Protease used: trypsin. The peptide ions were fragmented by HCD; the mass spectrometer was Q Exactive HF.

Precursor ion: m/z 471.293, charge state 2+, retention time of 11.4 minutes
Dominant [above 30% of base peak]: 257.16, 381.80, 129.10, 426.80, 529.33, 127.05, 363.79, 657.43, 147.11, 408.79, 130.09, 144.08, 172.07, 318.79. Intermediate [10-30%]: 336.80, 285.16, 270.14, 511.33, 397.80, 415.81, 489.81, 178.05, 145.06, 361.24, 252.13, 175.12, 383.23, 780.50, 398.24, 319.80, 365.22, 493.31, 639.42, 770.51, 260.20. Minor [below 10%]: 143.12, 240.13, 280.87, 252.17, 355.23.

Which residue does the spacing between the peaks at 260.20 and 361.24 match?
Here the gap is 101.04, a match for threonine (T) with its residue mass of 101.05.

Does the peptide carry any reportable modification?
Yes, carbamidomethylation on the N-terminus.

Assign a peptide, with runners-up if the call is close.
(cam)-NLKPATIK (good)

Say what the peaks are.
147.11 is y1 | 260.20 is y2 | 361.24 is y3 | 529.33 is y5 | 657.43 is y6 | 770.51 is y7 | 172.07 is b1 | 285.16 is b2 | 398.24 is b7²⁺ | 129.10 is y1-H2O | 130.09 is y1-NH3 | 511.33 is y5-H2O | 639.42 is y6-H2O | 144.08 is a1 | 257.16 is a2 | 252.13 is PAT-H2O internal | 270.14 is PAT internal | 383.23 is PATI internal